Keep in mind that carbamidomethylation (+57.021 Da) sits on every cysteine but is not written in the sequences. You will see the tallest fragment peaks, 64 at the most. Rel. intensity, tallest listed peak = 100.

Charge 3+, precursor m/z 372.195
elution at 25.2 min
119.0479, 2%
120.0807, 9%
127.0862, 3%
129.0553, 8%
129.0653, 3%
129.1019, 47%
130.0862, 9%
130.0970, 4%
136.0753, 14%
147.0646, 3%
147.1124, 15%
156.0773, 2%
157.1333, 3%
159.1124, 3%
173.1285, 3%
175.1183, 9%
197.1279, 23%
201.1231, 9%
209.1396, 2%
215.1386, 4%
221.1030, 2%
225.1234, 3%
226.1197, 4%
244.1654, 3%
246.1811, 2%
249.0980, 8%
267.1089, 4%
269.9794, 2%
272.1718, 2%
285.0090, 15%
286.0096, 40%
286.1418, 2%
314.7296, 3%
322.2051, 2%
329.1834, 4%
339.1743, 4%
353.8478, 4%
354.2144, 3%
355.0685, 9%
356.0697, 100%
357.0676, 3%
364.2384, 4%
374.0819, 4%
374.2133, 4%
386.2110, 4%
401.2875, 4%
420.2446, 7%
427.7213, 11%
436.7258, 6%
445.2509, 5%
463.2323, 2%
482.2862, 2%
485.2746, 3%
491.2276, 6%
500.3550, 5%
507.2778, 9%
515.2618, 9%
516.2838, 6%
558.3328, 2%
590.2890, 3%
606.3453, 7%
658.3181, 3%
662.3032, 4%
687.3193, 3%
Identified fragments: 129.1019 -> y1-H2O+; 130.0862 -> y1-NH3+; 147.1124 -> y1+; 215.1386 -> a2+; 225.1234 -> b2-H2O+; 246.1811 -> y2+; 329.1834 -> y9+++; 420.2446 -> y4+; 427.7213 -> y8-H2O++; 436.7258 -> y8++; 491.2276 -> b4-H2O+; 507.2778 -> y5+; 590.2890 -> b5-H2O+; 606.3453 -> y6+
Ranked matches:
1) ELEHVSSSVK: 0.99
Chemical formula: C47H79N13O18; Calculated monoisotopic mass: 1113.5666 Da; Matched intensity: 26%; Bonds covered: 7 of 9; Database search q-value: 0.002; Residues the ladder does not order: E3-H4

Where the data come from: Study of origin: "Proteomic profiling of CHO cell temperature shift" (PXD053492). Derived from Cricetulus griseus. Digested with trypsin. Instrument = Orbitrap Eclipse; fragmentation = HCD.